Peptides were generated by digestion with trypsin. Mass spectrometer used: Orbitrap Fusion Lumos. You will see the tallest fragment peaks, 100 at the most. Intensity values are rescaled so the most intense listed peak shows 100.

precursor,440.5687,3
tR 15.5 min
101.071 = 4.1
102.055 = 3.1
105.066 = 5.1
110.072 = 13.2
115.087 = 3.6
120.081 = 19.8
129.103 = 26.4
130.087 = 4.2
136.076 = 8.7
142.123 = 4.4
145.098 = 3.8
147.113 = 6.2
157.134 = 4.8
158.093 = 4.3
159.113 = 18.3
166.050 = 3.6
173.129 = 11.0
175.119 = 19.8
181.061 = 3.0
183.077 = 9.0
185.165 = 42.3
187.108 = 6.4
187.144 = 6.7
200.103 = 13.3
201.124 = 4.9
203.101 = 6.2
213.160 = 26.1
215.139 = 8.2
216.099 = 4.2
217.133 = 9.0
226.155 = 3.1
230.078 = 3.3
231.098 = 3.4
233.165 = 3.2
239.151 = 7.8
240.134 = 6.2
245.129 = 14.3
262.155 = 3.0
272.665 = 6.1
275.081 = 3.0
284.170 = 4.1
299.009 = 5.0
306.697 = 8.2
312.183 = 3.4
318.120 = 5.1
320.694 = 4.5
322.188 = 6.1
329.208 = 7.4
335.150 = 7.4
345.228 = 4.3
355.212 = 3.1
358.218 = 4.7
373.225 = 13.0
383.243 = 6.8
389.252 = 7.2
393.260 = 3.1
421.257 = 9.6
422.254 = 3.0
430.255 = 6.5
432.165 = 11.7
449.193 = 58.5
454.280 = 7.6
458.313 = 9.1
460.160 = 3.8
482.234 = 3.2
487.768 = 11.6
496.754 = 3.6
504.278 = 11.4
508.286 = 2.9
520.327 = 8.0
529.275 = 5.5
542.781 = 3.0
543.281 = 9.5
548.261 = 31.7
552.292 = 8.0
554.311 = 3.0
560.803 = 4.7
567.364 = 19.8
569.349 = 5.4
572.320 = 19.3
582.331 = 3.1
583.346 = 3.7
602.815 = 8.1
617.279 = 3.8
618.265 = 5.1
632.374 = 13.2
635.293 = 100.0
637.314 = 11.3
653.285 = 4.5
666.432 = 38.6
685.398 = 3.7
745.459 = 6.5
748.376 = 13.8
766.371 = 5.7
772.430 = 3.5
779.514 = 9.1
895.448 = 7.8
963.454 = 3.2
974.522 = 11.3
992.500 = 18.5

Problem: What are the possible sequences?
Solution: AQKPFISVNC(cam)R
Probability correct: 0.99

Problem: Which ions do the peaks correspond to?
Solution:
y1	175.119
y2	335.150
y3	449.193
y4	548.261
y5	635.293
y6	748.376
y7	895.448
y8	992.500
y8++	496.754
y9++	560.803
b2	200.103
b5	572.320
b6	685.398
b7	772.430
y1-NH3	158.093
y2-NH3	318.120
y3-NH3	432.165
y5-H2O	617.279
y5-NH3	618.265
y9-NH3++	552.292
b2-NH3	183.077
b5-H2O	554.311
internal-KPF	373.225
imm Q	101.071
imm F	120.081

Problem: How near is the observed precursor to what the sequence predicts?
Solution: theoretical_mz=440.5678; error=+2.0 ppm.

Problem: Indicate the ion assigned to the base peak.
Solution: m/z 635.293 is y5: the last 5 residues (SVNCR), charge 1+.

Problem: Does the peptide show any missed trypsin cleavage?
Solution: No missed cleavages.

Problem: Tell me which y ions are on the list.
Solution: y1, y2, y3, y4, y5, y6, y7, y8 and y9.